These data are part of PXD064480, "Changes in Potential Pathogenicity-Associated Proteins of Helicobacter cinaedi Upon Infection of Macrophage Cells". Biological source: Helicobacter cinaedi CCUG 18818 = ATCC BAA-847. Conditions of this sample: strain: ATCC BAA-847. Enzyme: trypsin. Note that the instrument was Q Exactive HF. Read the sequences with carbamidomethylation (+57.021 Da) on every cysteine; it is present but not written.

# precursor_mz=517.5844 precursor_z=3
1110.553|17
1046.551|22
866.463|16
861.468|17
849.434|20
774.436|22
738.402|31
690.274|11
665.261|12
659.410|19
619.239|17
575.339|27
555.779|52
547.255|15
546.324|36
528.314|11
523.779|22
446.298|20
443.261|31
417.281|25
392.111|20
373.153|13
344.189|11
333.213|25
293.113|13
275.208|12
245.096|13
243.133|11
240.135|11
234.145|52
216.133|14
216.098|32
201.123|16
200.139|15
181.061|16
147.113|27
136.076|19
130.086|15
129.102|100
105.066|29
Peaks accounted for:
147.113 → y1
275.208 → y2
417.281 → y4
546.324 → y5
659.410 → y6
774.436 → y7
861.468 → y8
1046.551 → y10
523.779 → y10^2
392.111 → b3
619.239 → b5
690.274 → b6
129.102 → y1-H2O
130.086 → y1-NH3
528.314 → y5-H2O
Assignment: M[+15.9949]EDLNASDIEAAKK 0.99
PTMs: oxidation on M1 | Chemical formula: C63H107N17O26S | Monoisotopic mass: 1549.7294 Da | Mass error: +1.3 ppm | Matched intensity: 42% | Protein: Large ribosomal subunit protein uL11 (rplK, A0AAI8QGS6) | Precursor neutral mass: 1549.731 Da | Residues whose order the peaks leave open: M1-D3
Looks chimeric with: SQKVPM[+15.9949]QYEIVSK (3+), giving b2 216.098, y2 234.145, y3 333.213, b4 443.261, y4 446.298, y5 575.339, y6 738.402, y7 866.463, y9 1110.553